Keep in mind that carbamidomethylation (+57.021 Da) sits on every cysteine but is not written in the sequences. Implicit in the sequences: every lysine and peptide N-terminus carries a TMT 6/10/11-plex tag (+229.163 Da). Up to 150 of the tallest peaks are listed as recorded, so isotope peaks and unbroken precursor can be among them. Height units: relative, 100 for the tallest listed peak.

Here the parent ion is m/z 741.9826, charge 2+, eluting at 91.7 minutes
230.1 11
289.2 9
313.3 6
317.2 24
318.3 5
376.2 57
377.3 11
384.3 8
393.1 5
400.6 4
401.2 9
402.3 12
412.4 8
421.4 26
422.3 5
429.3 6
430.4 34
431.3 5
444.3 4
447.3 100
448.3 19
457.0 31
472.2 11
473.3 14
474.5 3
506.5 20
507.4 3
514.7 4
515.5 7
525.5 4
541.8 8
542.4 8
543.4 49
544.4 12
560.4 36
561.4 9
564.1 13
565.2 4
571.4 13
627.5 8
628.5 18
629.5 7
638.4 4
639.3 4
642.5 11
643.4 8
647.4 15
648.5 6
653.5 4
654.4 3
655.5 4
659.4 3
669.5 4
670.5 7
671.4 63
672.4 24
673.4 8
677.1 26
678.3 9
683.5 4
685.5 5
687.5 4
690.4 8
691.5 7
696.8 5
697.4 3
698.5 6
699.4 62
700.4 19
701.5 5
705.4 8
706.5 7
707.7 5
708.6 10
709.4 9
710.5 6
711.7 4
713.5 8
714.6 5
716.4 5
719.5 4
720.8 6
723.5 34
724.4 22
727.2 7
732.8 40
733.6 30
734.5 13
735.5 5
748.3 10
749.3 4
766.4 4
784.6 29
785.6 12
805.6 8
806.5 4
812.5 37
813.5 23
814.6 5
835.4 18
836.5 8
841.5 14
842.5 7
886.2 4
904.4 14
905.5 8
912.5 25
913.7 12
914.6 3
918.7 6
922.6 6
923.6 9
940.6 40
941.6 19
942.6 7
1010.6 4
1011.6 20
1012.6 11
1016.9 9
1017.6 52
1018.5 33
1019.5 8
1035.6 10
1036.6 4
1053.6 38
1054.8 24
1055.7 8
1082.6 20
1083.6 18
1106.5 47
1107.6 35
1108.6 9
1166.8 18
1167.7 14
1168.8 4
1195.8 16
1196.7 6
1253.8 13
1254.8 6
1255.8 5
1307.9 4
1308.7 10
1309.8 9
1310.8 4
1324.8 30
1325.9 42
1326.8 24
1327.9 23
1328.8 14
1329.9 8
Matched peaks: y3 (401.2); y4 (472.2); y5 (571.4); y6 (642.5); y7 (699.4); y8 (812.5); y9 (940.6); y10 (1053.6); y11 (1166.8); b1 (317.2); b2 (430.4); b3 (543.4); b4 (671.4); b5 (784.6); b6 (841.5); b7 (912.5); b8 (1011.6); b9 (1082.6); b10 (1195.8); b11 (1308.7); y3-NH3 (384.3); y9-H2O (922.6); b5-H2O (766.4); a1 (289.2); a2 (402.3); p-H2O++ (732.8); b2 M+1 (431.3); b3 M+1 (544.4); b4 M+1 (672.4); y7 M+1 (700.4); b5 M+1 (785.6); y8 M+1 (813.5); b6 M+1 (842.5); b7 M+1 (913.7); y9 M+1 (941.6); b8 M+1 (1012.6); y10 M+1 (1054.8); y11 M+1 (1167.7); b10 M+1 (1196.7); b11 M+1 (1309.8)
Best candidate: SLLQLGAVALIR (99%)
Monoisotopic mass: 1481.9496 Da
Mass error: +0.7 ppm
Matched intensity: 38%
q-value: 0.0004
Protein: Sll0939 protein (Synpcc7942_1328, Q31NL1)
Location: 89-100
Taxon: Synechococcus elongatus

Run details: Origin (species): Synechococcus elongatus PCC 7942 = FACHB-805. Experimental condition: strain: PCC 7942; time: dusk; extract: soluble supernatant fraction. Digestion enzyme: trypsin. Instrument: Orbitrap Fusion Lumos (fragmentation by CID). Expect fragment mass errors of up to 0.5 m/z.